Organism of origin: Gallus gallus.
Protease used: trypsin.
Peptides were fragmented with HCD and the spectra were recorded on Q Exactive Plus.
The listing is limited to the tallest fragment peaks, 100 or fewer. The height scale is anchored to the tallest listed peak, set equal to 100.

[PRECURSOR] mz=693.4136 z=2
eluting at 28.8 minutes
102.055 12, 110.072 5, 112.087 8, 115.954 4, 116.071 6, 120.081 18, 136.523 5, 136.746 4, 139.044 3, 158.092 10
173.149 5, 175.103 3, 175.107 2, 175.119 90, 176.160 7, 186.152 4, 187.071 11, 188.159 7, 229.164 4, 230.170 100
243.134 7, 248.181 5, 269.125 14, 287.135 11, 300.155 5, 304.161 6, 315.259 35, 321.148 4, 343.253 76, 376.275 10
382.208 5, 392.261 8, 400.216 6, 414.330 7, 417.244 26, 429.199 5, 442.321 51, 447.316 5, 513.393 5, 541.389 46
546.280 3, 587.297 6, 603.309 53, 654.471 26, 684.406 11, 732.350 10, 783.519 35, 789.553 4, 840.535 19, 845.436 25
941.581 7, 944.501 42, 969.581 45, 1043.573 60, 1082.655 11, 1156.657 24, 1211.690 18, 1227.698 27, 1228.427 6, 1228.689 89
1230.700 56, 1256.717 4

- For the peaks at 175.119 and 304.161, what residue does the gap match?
  It works out to 129.042, which fits glutamate (E) (residue mass 129.043).

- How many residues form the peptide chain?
  Number of residues: 10.

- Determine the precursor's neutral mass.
  1384.813 Da, the result of (m/z minus 1.00728) times 2.

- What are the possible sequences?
  * [TMT6plex]-LVVLEGELER | confident, 99%

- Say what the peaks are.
  cleaved tag = 230.170, y1 = 175.119, b1 = 343.253, y9 = 1043.573, y5 = 603.309, b2 = 442.321, b3 = 541.389, b7 = 969.581, y8 = 944.501, b5 = 783.519, a1 = 315.259, y3 = 417.244, b4 = 654.471, y7 = 845.436, b6 = 840.535, b9 = 1211.690, E immonium = 102.055, y2-NH3 = 287.135, int EG = 187.071, b8 = 1082.655, parent-H2O++ = 684.406, y6 = 732.350, y1-NH3 = 158.092, R-NH3 immonium = 112.087, a2 = 414.330, int LE = 243.134, a7 = 941.581, y2 = 304.161, y3-NH3 = 400.216, int LEG = 300.155, int LEGE = 429.199, a3 = 513.393, y4 = 546.280

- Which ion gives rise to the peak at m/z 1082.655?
  Ion b8 is the peak at m/z 1082.655: the first 8 residues (LVVLEGEL), charge 1+.

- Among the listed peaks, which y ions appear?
  y1, y2, y3, y4, y5, y6, y7, y8 and y9.

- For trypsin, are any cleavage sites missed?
  Count: 0.

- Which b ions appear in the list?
  b1, b2, b3, b4, b5, b6, b7, b8 and b9.